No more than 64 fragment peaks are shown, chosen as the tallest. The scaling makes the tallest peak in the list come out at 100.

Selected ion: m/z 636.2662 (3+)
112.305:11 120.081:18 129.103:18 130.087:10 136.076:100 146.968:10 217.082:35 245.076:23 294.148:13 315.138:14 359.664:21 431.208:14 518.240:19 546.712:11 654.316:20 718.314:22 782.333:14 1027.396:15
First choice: DEDKFFEDYAESHM[+15.9949]K
Match probability: 90%
PTMs: oxidation on M14 | Theoretical neutral mass: 1905.7727 Da | Precursor error: +2.1 ppm | Cleavages seen: 6 of 14 | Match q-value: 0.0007 | Stretches of unproven order: D1-E2, D3-F6, E7-Y9, A10-E11, M14-K15
Annotated peaks: 136.076 = imm Y, 217.082 = a2, 245.076 = b2, 718.314 = y6, 359.664 = y6(2+), 654.316 = y6-CH4SO, 518.240 = y4, 120.081 = imm F, 129.103 = y1-H2O, 782.333 = b6, 431.208 = y3, 315.138 = y5-H2O(2+), 294.148 = y2, 130.087 = y1-NH3

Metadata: The origin of the sample is Physcomitrium patens. Sample conditions: material: protonema; treatment: low light; mixed genotypes: wild type background (plastid roGFP2 sensor line) and gr1 knockout. The digest was prepared with trypsin. Fragment spectra were generated by HCD and measured on Q Exactive.